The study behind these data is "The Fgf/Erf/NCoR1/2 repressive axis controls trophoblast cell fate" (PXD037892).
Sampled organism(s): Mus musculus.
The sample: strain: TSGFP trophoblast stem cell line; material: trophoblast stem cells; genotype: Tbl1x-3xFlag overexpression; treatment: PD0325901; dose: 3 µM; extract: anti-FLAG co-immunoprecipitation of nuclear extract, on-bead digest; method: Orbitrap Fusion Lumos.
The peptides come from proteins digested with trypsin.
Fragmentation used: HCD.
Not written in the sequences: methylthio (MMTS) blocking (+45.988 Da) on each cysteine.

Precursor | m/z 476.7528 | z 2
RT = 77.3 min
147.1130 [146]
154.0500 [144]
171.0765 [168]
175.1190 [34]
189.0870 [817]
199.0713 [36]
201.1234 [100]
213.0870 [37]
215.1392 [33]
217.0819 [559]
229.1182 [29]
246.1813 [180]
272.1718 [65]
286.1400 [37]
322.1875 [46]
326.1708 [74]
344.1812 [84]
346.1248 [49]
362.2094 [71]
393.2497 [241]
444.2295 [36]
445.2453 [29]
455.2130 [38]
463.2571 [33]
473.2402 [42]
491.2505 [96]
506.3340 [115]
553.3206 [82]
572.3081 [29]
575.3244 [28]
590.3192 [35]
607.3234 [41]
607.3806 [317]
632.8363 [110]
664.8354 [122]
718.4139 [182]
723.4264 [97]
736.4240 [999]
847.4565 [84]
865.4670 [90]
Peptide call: SEETLFVK
Probability correct: 0.99
PTMs: none
Monoisotopic mass: 951.4913 Da
Precursor mass error: -0.3 ppm
Intensity explained: 75%
Bond coverage: 7 of 7
Measured neutral mass: 951.491 Da
Stretches of unproven order: none
Annotated peaks: 147.1130 (y1+) | 189.0870 (a2+) | 199.0713 (b2-H2O+) | 215.1392 (internal TL) | 217.0819 (b2+) | 246.1813 (y2+) | 326.1708 (internal ETL-H2O) | 344.1812 (internal ETL) | 346.1248 (b3+) | 362.2094 (internal TLF) | 393.2497 (y3+) | 491.2505 (internal ETLF) | 506.3340 (y4+) | 607.3806 (y5+) | 718.4139 (y6-H2O+) | 736.4240 (y6+) | 847.4565 (y7-H2O+) | 865.4670 (y7+)